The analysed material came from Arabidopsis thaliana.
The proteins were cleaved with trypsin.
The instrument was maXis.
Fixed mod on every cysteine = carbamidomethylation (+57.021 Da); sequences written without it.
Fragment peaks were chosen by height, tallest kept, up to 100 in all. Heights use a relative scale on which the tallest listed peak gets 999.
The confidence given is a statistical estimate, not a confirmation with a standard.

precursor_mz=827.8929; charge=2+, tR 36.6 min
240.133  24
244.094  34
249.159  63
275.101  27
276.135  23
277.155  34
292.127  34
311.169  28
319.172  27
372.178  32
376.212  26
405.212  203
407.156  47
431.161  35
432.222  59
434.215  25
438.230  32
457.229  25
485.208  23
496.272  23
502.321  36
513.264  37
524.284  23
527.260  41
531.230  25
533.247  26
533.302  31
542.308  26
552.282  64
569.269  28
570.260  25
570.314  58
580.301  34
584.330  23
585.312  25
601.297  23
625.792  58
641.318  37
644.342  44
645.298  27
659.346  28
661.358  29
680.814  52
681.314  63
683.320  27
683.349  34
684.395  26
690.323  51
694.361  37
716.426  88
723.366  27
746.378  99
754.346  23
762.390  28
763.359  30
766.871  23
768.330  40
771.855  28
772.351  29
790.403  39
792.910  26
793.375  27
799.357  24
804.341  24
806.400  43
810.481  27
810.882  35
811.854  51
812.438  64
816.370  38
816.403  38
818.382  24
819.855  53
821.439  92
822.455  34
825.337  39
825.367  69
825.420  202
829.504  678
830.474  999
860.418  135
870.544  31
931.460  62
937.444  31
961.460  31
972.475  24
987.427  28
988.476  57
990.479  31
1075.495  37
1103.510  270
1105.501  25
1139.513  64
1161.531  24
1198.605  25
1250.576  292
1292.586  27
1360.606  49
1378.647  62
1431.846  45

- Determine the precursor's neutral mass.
  It comes to 1653.771 Da, via (m/z − 1.00728) × 2.

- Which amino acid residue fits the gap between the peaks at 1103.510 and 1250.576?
  The match is phenylalanine (F): gap 147.066, residue mass 147.068.

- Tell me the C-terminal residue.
  R, that is, arginine.

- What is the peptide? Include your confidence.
  IYQFN(deam)GANSNIQER 0.99

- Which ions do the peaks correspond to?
  1250.576,y11
1103.510,y10
405.212,b3
860.418,y7
746.378,y6
552.282,b4
681.314,y12-17^2
249.159,a2
1378.647,y12
931.460,y8
432.222,y3
625.792,y11^2
988.476,y9
680.814,y12-18^2
244.094,internal N(deam)GA
277.155,b2
659.346,y5
457.229,y8-18^2
524.284,a4

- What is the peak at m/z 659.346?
  m/z: 659.346 | Ion: y5 | Description: the last 5 residues (NIQER), charge 1+

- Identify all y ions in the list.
  y3, y5, y6, y7, y8, y9, y10, y11 and y12.